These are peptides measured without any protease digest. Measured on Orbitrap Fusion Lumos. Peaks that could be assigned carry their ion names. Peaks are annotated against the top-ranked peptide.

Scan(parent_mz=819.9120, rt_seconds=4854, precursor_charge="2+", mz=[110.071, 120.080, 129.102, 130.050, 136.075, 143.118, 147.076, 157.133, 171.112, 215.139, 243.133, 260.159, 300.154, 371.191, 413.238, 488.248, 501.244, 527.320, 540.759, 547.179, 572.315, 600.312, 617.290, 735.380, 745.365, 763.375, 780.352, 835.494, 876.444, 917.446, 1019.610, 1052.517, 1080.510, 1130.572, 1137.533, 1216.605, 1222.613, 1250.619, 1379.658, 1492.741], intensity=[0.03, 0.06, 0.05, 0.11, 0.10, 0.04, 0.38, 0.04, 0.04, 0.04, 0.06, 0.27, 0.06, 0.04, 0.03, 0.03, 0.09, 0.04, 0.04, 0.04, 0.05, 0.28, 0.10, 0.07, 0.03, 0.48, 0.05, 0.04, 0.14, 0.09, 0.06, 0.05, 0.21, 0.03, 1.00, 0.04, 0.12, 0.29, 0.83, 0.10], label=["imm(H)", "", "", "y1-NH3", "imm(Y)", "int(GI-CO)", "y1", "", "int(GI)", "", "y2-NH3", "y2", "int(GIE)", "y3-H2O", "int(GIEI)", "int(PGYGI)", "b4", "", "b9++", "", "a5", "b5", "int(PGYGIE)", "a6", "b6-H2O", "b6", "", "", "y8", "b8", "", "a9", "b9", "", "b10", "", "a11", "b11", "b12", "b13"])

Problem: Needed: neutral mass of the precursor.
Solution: The neutral mass is 1637.809 Da, from (m/z − 1.00728) × 2.

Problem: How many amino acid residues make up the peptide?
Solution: The peptide has 14 residues.

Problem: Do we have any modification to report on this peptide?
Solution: No modification to report.

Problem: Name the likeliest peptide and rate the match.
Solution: YSIHVYPGYGIEIQ
P(correct): 0.99

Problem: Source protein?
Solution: Seizure 6-like protein 2 (SEZ6L2, Q6UXD5, Homo sapiens), residues 204 to 217.

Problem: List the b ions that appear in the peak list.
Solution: b4, b5, b6, b8, b9, b10, b11, b12 and b13.